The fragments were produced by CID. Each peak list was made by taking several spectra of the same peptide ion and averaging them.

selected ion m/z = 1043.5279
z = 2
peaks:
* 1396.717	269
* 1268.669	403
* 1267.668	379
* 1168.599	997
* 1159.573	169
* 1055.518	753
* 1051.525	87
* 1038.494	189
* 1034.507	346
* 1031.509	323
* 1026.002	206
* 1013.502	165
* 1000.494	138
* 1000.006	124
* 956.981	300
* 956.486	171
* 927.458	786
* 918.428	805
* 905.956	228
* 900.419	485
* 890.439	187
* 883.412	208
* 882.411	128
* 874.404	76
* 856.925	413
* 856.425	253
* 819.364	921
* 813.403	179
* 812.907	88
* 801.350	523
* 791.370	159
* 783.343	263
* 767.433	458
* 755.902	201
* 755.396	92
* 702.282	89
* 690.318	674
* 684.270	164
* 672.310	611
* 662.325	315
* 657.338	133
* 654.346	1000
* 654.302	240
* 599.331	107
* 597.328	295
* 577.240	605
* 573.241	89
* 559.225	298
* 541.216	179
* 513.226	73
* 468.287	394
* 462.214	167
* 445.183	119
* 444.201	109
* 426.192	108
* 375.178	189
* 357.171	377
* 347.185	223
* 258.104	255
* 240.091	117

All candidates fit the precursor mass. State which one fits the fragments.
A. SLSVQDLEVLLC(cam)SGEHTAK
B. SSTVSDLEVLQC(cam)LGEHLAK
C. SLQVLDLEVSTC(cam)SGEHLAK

B (SSTVSDLEVLQC(cam)LGEHLAK). Matched b and y ion counts: 2 for A, 23 for B and 4 for C.

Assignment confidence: secure, 99%
Ions assigned: 258.104 = b3-H2O, 347.185 = a4, 357.171 = b4-H2O, 375.178 = b4, 444.201 = b5-H2O, 445.183 = internal SDLE, 462.214 = b5, 468.287 = y4, 559.225 = b6-H2O, 577.240 = b6, 597.328 = y5, 654.346 = y6, 662.325 = a7, 672.310 = b7-H2O, 690.318 = b7, 755.396 = y13(2+), 767.433 = y7, 791.370 = a8, 801.350 = b8-H2O, 812.907 = y14(2+), 819.364 = b8, 856.425 = y15(2+), 856.925 = y15(2+) isotope, 890.439 = a9, 900.419 = b9-H2O, 905.956 = y16(2+), 918.428 = b9, 927.458 = y8, 956.486 = y17(2+), 956.981 = y17(2+) isotope, 1000.006 = y18(2+), 1000.494 = y18(2+) isotope, 1013.502 = b10-H2O, 1031.509 = b10, 1034.507 = prec-H2O(2+), 1038.494 = y9-NH3, 1055.518 = y9, 1159.573 = b11, 1168.599 = y10, 1267.668 = y11, 1268.669 = y11 isotope, 1396.717 = y12